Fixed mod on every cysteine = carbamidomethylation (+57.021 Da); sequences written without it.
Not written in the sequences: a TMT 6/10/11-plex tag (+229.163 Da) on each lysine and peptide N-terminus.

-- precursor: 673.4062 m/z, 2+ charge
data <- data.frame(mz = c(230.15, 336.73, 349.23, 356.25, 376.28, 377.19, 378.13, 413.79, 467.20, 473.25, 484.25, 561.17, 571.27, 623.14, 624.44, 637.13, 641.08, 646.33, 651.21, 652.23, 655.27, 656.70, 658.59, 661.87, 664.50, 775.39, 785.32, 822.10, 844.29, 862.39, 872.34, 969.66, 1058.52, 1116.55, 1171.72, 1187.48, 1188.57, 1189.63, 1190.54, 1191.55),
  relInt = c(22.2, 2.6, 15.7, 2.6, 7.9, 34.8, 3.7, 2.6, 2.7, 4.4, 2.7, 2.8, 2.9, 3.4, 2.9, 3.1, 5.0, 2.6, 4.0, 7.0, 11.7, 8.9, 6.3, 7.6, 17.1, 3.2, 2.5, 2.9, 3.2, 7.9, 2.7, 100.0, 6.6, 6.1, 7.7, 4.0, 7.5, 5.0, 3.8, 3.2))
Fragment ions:
| m/z | ion |
|---|---|
| 336.73 | y6++ |
| 349.23 | a1+ |
| 377.19 | b1+ |
| 378.13 | b1+ iso1 |
| 467.20 | y4-NH3+ |
| 484.25 | y4+ |
| 561.17 | b3+ |
| 571.27 | y5+ |
| 646.33 | a4+ |
| 655.27 | y6-NH3+ |
| 664.50 | parent-H2O++ |
| 775.39 | b5+ |
| 862.39 | b6+ |
| 969.66 | y9+ |
| 1058.52 | b8+ |
| 1171.72 | b9+ |
Suggested sequence: FPSLTSPVLR
Confidence: almost certain
Mods: only the fixed ones | Formula: C60[13C]4H105N14[15N]O16 | Theoretical neutral mass: 1344.7968 Da | Bond coverage: 7 of 9 | Protein match: NHS-like protein 2 (NHSL2, Q5HYW2) | Protein's organism: Homo sapiens | Neutral mass: 1344.798 Da | Stretches of unproven order: P2-S3, P7-V8

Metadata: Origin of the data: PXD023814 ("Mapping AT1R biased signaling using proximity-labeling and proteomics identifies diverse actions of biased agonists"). Biological source: Homo sapiens. Conditions of this sample: material: cells (streptavidin-enriched proximity-labeled proteins); genotype: doxycycline-inducible AT1R-APEX overexpression; extract: biotin-streptavidin enrichment; method: TMT multiplexed labeling, Orbitrap. The protease used was trypsin. The peptide ions were fragmented by CID. Low-resolution MS/MS; allow 0.5 m/z on fragment masses.